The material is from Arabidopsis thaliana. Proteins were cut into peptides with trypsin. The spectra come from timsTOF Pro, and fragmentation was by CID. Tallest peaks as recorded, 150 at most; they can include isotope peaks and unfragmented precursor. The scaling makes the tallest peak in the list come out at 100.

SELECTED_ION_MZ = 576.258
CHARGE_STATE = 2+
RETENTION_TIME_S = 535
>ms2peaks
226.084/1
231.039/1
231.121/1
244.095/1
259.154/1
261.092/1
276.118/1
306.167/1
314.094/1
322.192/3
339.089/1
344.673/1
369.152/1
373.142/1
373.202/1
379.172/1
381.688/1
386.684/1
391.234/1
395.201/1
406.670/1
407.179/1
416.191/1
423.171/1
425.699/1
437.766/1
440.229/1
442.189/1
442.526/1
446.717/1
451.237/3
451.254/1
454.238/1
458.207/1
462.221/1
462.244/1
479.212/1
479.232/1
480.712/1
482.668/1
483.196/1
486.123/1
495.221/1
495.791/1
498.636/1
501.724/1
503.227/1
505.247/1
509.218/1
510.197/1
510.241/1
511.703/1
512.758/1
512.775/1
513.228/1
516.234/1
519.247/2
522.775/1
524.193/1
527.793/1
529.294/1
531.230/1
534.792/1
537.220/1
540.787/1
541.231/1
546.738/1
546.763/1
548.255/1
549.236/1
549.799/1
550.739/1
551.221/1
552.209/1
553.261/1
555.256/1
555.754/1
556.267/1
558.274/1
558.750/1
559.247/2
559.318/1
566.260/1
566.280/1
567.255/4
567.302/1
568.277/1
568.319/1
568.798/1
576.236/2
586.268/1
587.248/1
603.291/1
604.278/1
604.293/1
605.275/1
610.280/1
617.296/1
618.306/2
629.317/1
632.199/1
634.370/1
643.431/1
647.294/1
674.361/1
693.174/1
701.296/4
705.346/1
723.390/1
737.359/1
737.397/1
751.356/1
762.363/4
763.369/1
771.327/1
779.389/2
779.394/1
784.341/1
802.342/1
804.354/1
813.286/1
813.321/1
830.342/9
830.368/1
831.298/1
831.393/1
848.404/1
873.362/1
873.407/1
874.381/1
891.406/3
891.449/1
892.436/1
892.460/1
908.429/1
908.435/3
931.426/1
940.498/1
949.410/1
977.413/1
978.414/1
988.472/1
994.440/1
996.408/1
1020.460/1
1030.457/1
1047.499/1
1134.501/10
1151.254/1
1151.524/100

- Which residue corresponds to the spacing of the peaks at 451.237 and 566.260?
  Difference 115.023, in line with aspartate (D) (residue mass 115.027).

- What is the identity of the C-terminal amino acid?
  Arginine, symbol R.

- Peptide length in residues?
  Residues: 9.

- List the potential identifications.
  NEEGRDEFR (near certain)

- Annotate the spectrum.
  y2 at 322.192, y3 at 451.237, y4 at 566.260, y6 at 779.389, y7 at 908.435, y8^2 at 519.247, b2 at 244.095, b3 at 373.142, b5 at 586.268, b6 at 701.296, b7 at 830.342, b8 at 977.413, y4-H2O at 548.255, y4-NH3 at 549.236, y5-NH3 at 705.346, y6-NH3 at 762.363, y6-NH3^2 at 381.688, y7-NH3 at 891.406, y8-NH3 at 1020.460, y8-H2O^2 at 510.241, b2-H2O at 226.084, b7-NH3 at 813.321, b7-H2O^2 at 406.670, a5 at 558.274, a7 at 802.342, a8 at 949.410, prec-H2O^2 at 567.255, prec at 1151.524, internal EGRD at 458.207, y6-NH3 isotope at 763.369

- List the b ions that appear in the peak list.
  b2, b3, b5, b6, b7 and b8.

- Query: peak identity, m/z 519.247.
  The ion y8^2 gives the peak at m/z 519.247; it corresponds to the last 8 residues (EEGRDEFR), charge 2+.

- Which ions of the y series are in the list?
  y2, y3, y4, y6, y7 and y8.